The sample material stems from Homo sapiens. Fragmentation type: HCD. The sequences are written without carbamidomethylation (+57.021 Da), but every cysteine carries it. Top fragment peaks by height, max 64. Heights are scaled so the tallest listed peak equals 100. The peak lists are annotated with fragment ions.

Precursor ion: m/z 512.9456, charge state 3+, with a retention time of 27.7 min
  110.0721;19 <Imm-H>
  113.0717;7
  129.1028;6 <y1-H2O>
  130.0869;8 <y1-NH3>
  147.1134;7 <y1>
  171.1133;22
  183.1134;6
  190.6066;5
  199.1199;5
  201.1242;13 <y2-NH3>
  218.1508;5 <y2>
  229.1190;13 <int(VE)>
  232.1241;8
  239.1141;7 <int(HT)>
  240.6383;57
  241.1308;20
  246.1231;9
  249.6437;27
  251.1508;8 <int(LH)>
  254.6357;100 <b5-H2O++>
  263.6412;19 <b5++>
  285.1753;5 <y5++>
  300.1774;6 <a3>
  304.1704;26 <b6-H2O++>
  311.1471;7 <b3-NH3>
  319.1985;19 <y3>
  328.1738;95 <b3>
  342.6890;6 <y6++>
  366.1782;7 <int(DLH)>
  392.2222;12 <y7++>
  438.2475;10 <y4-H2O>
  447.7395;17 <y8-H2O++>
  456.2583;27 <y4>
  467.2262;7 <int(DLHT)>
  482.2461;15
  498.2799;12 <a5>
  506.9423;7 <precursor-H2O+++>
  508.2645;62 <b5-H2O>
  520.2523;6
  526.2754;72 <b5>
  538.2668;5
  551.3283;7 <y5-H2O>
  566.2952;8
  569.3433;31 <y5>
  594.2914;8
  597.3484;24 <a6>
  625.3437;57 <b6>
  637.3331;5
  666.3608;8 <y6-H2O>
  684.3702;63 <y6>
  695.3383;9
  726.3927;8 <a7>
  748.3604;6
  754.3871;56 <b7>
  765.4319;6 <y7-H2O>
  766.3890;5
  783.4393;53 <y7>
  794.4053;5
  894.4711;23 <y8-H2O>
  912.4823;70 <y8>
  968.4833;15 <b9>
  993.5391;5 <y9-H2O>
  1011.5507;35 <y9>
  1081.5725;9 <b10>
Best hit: RGNPTVEVDLHTAK, near certain
Modified residues: none | Share of listed intensity explained: 82% | Organism: Homo sapiens | Stretches of unproven order: R1-N3, P4-T5